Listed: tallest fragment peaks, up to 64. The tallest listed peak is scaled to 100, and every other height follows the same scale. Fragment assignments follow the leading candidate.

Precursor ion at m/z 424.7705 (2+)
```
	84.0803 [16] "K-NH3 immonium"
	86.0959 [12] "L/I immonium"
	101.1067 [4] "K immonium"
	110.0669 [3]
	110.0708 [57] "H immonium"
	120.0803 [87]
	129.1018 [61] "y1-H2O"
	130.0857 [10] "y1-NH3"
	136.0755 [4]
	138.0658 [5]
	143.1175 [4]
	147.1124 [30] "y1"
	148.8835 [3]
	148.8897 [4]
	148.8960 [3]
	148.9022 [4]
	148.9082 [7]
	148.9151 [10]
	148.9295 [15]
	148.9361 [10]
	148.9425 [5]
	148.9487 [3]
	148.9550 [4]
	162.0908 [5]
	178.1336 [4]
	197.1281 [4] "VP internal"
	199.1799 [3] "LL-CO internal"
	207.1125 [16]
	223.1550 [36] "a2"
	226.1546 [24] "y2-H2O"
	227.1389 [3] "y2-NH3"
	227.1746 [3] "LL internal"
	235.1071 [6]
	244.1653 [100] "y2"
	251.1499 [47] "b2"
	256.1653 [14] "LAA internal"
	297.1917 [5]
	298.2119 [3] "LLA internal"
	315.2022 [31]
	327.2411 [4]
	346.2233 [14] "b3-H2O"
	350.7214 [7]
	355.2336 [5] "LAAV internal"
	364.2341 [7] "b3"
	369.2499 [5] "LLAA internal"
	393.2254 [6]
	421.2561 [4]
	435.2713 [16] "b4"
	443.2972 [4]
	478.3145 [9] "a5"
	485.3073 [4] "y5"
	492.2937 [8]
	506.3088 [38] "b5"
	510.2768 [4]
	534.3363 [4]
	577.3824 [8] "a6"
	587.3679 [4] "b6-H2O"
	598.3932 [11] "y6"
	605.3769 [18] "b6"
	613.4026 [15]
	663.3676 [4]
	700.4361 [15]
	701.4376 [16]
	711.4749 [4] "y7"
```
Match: HLLAAVPK (99%)
PTMs: none | Elemental formula: C40H69N11O9 | Mass error: -1.8 ppm

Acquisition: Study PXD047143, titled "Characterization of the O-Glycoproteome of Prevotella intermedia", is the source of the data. Species of origin: Prevotella intermedia ATCC 25611 = DSM 20706. Sample details: strain: ATCC 25611. Digestion: trypsin. Instrument = Orbitrap Fusion Lumos.